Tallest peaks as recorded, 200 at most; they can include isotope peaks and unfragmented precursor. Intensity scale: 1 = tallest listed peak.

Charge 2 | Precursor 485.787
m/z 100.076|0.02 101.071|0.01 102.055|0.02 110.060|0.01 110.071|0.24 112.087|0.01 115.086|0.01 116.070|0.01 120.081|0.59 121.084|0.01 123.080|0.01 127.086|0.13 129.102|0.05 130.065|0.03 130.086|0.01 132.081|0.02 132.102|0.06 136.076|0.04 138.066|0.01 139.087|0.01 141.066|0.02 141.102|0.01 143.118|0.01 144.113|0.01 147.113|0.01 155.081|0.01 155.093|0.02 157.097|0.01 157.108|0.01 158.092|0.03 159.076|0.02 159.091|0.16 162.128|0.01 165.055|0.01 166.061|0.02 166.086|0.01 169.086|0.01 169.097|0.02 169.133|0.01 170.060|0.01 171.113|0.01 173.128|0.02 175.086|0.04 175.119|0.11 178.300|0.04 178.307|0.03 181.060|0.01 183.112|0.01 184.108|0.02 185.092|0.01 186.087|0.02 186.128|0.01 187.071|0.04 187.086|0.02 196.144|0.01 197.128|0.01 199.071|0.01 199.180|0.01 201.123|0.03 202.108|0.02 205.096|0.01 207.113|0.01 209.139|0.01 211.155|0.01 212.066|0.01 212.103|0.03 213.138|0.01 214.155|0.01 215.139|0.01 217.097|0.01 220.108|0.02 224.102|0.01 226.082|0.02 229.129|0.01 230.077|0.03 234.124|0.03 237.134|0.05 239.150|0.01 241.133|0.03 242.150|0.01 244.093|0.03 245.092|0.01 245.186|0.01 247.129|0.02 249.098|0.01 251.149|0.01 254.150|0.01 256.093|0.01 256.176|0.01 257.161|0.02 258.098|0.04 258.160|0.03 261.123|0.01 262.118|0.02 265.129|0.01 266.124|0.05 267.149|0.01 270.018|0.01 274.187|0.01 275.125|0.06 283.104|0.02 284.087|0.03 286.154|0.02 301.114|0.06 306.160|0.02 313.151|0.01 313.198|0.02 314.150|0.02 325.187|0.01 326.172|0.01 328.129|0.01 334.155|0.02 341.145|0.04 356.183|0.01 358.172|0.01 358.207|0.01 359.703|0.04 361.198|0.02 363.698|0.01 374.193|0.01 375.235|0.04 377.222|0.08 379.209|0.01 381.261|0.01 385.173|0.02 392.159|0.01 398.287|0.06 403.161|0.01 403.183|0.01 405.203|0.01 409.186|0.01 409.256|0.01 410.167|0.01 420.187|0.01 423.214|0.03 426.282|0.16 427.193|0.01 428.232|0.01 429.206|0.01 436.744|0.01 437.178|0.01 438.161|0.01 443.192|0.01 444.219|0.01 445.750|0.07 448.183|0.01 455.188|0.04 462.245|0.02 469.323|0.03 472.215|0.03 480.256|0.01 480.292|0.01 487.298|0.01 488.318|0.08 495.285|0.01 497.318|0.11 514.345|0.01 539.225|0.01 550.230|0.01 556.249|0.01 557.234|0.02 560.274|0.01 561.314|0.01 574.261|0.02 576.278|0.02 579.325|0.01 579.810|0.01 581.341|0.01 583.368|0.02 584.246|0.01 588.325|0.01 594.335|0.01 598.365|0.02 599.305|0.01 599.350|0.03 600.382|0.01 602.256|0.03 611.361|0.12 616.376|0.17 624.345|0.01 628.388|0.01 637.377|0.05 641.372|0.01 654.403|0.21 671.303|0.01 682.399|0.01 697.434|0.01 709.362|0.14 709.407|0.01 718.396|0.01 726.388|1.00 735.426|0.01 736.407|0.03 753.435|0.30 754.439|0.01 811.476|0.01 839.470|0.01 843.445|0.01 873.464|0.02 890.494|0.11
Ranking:
1. RVGIANDIL, high, 99%
Modified residues: none | Molecular formula: C42H75N13O13 | Calculated monoisotopic mass: 969.5607 Da | Explained intensity: 28% | Bonds covered: 7 of 8 | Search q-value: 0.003 | Source protein: Rhodanese domain-containing protein (O3P69_019062, A0AAW0T782) | Location: 80-88
Identified fragments: immonium R-17 = 112.087, y(1) = 132.102, b(2)-17 = 239.150, int(GIA) = 242.150, y(2) = 245.186, b(2) = 256.176, int(AND) = 301.114, b(3) = 313.198, b(7)^2 = 363.698, a(4) = 398.287, b(4)-17 = 409.256, b(4) = 426.282, a(5) = 469.323, b(5)-17 = 480.292, b(5) = 497.318, a(6) = 583.368, b(6)-17 = 594.335, b(6) = 611.361, b(7)-17 = 709.362, b(7) = 726.388, a(8) = 811.476, b(8) = 839.470

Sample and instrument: Biological source: Scylla paramamosain. The peptides result from digestion with trypsin. The measurements used Orbitrap Fusion Lumos as the mass spectrometer and HCD for fragmentation.